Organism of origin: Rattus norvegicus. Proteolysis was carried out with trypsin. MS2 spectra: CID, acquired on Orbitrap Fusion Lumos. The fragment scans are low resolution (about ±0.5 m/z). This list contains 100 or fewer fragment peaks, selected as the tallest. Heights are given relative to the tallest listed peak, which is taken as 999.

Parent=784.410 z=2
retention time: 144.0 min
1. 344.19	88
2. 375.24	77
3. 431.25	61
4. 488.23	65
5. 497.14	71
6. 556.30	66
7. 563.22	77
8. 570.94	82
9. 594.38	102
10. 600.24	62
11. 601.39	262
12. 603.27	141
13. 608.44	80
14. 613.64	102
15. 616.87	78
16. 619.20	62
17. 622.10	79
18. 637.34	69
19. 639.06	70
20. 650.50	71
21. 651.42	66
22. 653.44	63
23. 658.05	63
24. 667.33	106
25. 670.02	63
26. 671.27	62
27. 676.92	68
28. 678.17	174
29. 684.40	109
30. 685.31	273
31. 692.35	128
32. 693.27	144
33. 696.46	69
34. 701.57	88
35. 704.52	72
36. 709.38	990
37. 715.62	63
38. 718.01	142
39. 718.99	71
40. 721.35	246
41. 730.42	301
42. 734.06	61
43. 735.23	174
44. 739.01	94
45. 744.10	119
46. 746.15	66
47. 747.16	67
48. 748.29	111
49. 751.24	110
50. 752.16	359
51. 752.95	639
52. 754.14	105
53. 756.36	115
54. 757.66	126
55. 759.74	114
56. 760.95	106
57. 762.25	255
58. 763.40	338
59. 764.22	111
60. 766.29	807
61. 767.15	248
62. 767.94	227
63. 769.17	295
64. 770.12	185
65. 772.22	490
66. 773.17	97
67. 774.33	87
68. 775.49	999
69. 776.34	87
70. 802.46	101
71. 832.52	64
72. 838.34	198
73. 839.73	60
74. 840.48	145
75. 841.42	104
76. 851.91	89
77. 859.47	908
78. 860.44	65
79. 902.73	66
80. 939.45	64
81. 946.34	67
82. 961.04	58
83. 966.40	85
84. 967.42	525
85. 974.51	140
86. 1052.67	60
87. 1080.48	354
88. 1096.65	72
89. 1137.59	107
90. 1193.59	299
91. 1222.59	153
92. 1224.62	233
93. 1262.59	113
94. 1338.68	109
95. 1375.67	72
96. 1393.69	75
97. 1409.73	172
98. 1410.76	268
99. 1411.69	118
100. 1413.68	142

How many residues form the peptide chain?
Its length is 11 residues.

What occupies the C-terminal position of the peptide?
It is arginine (R).

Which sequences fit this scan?
[TMT6plex]-NSYDEEIISLR [0.99]

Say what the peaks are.
344.19 [b1], 375.24 [y3], 431.25 [b2], 488.23 [y4], 594.38 [b3], 601.39 [y5], 692.35 [b4-17], 709.38 [b4], 730.42 [y6], 775.49 [prec-18(2+)], 838.34 [b5], 859.47 [y7], 860.44 [y7 13C], 939.45 [a6], 967.42 [b6], 974.51 [y8], 1080.48 [b7], 1137.59 [y9], 1193.59 [b8], 1224.62 [y10], 1262.59 [b9-18], 1375.67 [b10-18], 1393.69 [b10]